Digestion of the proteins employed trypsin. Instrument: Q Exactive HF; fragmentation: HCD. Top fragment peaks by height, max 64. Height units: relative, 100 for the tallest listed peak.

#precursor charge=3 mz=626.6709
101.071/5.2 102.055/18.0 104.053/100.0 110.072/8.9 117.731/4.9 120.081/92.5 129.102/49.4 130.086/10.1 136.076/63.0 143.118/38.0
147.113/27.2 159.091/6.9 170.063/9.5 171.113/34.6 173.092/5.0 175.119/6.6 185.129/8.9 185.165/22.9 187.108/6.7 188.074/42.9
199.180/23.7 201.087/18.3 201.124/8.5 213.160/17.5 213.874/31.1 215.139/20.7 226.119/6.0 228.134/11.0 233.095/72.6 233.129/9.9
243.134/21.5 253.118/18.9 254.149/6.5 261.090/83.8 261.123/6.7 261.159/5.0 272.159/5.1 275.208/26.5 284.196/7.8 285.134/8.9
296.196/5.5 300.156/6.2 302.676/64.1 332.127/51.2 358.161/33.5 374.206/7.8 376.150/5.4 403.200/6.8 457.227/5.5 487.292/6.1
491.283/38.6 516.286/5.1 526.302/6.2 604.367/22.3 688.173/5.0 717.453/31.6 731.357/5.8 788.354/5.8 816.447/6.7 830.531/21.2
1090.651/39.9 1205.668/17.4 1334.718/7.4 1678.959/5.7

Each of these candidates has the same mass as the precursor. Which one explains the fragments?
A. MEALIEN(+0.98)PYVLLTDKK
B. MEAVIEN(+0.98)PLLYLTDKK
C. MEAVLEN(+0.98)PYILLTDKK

C. Matched ions (b and y): 7 for A, 10 for B and 12 for C.

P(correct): 99%
Peaks accounted for: imm. M (104.05); b2 (261.09); a2 (233.10); imm. Y (136.08); b3 (332.13); y1-18 (129.10); y9 (1090.65); y4 (491.28); internal-AV-28 (143.12); internal-AV (171.11); internal-LEN(+0.98) (358.16); y6 (717.45); y1 (147.11); y2 (275.21); internal-VL-28 (185.17); y5 (604.37); internal-LE (243.13); y7 (830.53); internal-LT (215.14); internal-EA (201.09); imm. E (102.06); internal-VL (213.16); y10 (1205.67); y1-17 (130.09); internal-PY-28 (233.13); internal-PYI (374.21); internal-AVL (284.20); y11 (1334.72); internal-PY (261.12); y3-17^2+ (187.11); internal-EAV (300.16); internal-PYIL (487.29); b7 (788.35); internal-VLEN(+0.98) (457.23); internal-N(+0.98)PY (376.15); internal-EA-28 (173.09)